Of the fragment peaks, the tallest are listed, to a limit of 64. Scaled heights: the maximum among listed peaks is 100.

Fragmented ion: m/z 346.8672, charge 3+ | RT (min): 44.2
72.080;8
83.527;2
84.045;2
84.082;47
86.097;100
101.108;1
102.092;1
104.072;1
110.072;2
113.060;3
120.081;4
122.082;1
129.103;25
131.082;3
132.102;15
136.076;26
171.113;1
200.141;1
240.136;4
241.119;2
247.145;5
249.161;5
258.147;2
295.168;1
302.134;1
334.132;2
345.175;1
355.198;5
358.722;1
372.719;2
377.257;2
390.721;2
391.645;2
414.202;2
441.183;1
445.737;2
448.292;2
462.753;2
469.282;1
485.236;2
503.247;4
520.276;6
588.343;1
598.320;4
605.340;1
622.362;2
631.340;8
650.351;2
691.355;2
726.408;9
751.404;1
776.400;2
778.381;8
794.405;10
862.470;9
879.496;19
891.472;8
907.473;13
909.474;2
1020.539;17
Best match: KESSAKLYI, probability 0.99
Modifications: none; Molecular formula: C47H79N11O15; Theoretical neutral mass: 1037.5757 Da; Error: +3.9 ppm; Matched intensity: 62%; Protein: THO complex subunit 2 (THOC2, Q8NI27); Protein positions: 1432-1440; Organism: Homo sapiens; Precursor neutral mass: 1037.580 Da
Peaks accounted for: y1 at 132.102; y2 at 295.168; b2 at 258.147; b3 at 345.175; b5 at 503.247; b6 at 631.340; b7^2 at 372.719; b8 at 907.473; b2-H2O at 240.136; b2-NH3 at 241.119; b4-H2O at 414.202; b5-H2O at 485.236; b7-H2O at 726.408; b8-NH3^2 at 445.737; a1 at 101.108; a8 at 879.496; internal AK at 200.141; immonium E-H2O at 84.045; immonium K-NH3 at 84.082; immonium L/I at 86.097; immonium Y at 136.076

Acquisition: organism=Homo sapiens. Experimental condition: extract: MHC class I immunoprecipitated peptides. The peptides were analyzed without enzymatic digestion. Mass spectrometer: orbitrap.